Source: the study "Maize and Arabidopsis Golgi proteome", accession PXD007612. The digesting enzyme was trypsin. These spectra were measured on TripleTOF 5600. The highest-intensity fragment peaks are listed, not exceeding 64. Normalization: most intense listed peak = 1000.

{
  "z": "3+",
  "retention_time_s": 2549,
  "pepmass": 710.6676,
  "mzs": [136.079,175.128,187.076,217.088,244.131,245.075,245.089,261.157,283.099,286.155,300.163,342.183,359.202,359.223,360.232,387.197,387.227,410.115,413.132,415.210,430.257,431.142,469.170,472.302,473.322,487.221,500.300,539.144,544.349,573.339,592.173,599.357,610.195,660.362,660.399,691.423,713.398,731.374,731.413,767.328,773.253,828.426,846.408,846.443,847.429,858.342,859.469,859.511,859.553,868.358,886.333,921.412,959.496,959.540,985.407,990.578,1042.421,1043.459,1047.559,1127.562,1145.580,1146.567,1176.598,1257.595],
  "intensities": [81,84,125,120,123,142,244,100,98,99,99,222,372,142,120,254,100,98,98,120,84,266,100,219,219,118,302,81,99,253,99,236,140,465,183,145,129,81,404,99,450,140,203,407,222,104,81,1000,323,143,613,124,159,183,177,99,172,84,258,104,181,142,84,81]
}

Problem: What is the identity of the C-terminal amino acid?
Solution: That is arginine (R).

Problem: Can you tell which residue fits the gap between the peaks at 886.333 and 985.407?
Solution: The gap amounts to 99.074; the matching residue is valine (V) at residue mass 99.068.

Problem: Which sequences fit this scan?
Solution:
1. AM(ox)M(ox)DEYLVGEIDASTIPSR, firm

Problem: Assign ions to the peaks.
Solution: b7 at 886.333, y6 at 660.362, b6 at 773.253, y8 at 846.443, y7 at 731.413, y3 at 359.202, y5 at 573.339, y3-17 at 342.183, y4 at 472.302, y11 at 1145.580, b8 at 985.407, b9 at 1042.421, y9 at 959.496, b7-18 at 868.358, int. DE at 245.075, y11 13C at 1146.567, b5 at 610.195, y8-18 at 828.426, y7-18 at 713.398, int. GE at 187.076, b8-64 at 921.412, y2-18 at 244.131, y8-17(2+) at 415.210, a7 at 858.342, y11-18 at 1127.562, b5-18 at 592.173, immonium Y at 136.079, int. M(ox)M(ox)DE at 539.144

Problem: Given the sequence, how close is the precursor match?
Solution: With a calculated m/z of 710.6625, the error comes to +7.2 ppm.

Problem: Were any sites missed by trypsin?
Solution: None were missed.

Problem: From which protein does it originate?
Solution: Cytochrome b5 (LOC100381910, B6T7Z2, Zea mays), residues 67 to 85.

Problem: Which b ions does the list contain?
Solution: b5, b6, b7, b8 and b9.